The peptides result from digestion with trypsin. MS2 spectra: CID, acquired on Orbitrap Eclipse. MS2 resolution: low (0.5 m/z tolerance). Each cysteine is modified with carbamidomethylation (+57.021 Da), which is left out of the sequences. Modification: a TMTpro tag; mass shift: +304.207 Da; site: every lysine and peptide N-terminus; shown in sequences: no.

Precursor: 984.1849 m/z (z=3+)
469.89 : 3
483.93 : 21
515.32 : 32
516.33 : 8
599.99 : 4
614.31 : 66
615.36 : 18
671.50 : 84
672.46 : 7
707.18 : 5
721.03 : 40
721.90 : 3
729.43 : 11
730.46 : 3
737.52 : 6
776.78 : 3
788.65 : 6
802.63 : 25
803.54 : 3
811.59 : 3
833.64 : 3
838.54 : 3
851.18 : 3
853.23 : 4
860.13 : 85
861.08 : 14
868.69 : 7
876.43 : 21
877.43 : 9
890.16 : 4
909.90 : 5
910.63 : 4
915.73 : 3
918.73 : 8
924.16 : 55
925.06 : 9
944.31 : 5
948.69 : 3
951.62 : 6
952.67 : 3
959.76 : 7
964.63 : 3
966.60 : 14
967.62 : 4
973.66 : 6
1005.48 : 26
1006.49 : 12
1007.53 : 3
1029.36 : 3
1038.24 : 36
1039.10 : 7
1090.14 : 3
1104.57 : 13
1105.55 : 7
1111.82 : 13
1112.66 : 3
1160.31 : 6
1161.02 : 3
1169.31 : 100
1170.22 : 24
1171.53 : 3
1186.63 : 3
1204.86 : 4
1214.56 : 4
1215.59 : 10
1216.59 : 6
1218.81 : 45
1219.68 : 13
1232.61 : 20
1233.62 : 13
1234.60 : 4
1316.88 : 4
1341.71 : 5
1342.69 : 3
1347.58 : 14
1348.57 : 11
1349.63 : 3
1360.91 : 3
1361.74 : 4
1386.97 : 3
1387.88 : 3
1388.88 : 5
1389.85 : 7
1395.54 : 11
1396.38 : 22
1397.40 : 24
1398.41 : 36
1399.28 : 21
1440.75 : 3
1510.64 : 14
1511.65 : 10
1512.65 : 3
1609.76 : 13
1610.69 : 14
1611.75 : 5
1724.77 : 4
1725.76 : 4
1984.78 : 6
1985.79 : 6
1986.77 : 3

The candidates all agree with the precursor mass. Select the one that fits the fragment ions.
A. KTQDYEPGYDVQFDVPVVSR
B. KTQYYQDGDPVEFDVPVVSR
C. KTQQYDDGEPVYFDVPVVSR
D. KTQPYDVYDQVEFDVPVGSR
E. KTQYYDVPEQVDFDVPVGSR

Chosen: D (KTQPYDVYDQVEFDVPVGSR).

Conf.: almost certain, 99%
Explained peaks: b3++ at 483.93, y5 at 515.32, y5 iso1 at 516.33, y6 at 614.31, y6 iso1 at 615.36, b6++ at 671.50, b7++ at 721.03, y7 at 729.43, y7 iso1 at 730.46, b1 at 737.52, b8++ at 802.63, b2 at 838.54, b9++ at 860.13, y8 at 876.43, y8 iso1 at 877.43, b10++ at 924.16, b3-H2O at 948.69, b3 at 966.60, b3 iso1 at 967.62, b11++ at 973.66, y9 at 1005.48, y9 iso1 at 1006.49, b12++ at 1038.24, y10 at 1104.57, y10 iso1 at 1105.55, b13++ at 1111.82, b14++ at 1169.31, y11-H2O at 1214.56, y11-NH3 at 1215.59, y11-NH3 iso1 at 1216.59, b15++ at 1218.81, y11 at 1232.61, y11 iso1 at 1233.62, b17++ at 1316.88, b6 at 1341.71, b6 iso1 at 1342.69, y12 at 1347.58, y12 iso1 at 1348.57, b19++ at 1388.88, b7 at 1440.75, y13 at 1510.64, y13 iso1 at 1511.65, y14 at 1609.76, y14 iso1 at 1610.69, y15 at 1724.77, y15 iso1 at 1725.76